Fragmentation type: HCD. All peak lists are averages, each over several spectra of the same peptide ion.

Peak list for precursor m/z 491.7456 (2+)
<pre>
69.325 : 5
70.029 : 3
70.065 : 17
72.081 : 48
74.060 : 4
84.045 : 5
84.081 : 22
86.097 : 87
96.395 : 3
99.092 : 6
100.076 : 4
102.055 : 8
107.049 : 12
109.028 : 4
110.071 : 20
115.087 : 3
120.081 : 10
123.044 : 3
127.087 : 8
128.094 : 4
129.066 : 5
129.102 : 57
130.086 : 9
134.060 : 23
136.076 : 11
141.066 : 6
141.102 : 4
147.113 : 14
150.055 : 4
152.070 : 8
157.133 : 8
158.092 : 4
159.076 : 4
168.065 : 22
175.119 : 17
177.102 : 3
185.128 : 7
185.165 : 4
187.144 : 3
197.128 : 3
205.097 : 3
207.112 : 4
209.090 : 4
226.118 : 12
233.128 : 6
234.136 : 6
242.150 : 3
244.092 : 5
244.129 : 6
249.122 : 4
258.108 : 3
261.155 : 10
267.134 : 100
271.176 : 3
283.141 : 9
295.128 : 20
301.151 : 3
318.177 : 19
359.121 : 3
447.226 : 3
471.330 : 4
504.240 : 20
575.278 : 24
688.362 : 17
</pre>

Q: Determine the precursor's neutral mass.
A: 981.477 Da, found by subtracting 1.00728 from the m/z and multiplying the difference by 2.

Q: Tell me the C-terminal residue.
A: K (lysine).

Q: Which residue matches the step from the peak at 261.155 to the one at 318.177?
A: They sit 57.022 apart, and that matches glycine (G) (residue mass 57.021).

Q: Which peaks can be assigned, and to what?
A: 267.134 [a(2)], 86.097 [imm(L/I)], 129.102 [y(1)-H2O], 72.081 [imm(V)], 575.278 [y(6)], 84.081 [imm(K-NH3)], 168.065 [a(1)], 295.128 [b(2)], 504.240 [y(5)], 318.177 [y(3)], 688.362 [y(7)], 147.113 [y(1)], 136.076 [imm(Y)], 261.155 [y(2)], 130.086 [y(1)-NH3], 157.133 [int LA-CO], 102.055 [imm(E)], 185.128 [int LA], 244.129 [y(2)-NH3], 244.092 [int GEG], 129.066 [int AG], 84.045 [imm(E-H2O)], 301.151 [y(3)-NH3], 258.108 [int AGE], 242.150 [int LAG]

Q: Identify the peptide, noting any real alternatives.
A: Y[Dioxidation]VLAGEGNK [confident]

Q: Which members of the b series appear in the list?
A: b2.

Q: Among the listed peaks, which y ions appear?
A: y1, y2, y3, y5, y6 and y7.